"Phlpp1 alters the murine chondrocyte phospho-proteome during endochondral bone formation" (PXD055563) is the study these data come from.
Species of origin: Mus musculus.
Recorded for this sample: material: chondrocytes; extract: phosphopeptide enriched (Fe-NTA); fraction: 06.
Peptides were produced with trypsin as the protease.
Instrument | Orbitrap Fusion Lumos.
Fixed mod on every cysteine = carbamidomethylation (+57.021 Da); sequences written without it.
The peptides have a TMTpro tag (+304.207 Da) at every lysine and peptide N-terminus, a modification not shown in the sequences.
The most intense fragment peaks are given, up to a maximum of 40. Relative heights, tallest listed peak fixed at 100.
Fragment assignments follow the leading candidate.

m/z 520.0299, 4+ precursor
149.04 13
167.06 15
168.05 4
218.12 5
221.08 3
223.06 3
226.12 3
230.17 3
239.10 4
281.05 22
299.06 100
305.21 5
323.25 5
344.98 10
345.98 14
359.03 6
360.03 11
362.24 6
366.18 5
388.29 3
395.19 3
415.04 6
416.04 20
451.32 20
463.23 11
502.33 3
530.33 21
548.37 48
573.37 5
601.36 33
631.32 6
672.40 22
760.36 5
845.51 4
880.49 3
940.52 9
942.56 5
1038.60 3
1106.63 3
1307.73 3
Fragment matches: 451.32 (y1 +K), 548.37 (y2 +P), 845.51 (y5 +PAE), 942.56 (y6 +P), 362.24 (b1 +G), 530.33 (b3 +PA), 601.36 (b4 +A), 672.40 (b5 +A), 1307.73 (y11-H3PO4), 502.33 (a3), 573.37 (a4), 226.12 (internal APG), 395.19 (internal PPAE), 305.21 (whole tag)
Top hit: GPAAAPGAAS[Phospho]PPAEPK (confident, 99%)
Share of listed intensity explained: 38%; Organism: Mus musculus; Measured neutral mass: 2076.090 Da; Residues the ladder does not order: P2-A3, P6-S10, P12-E14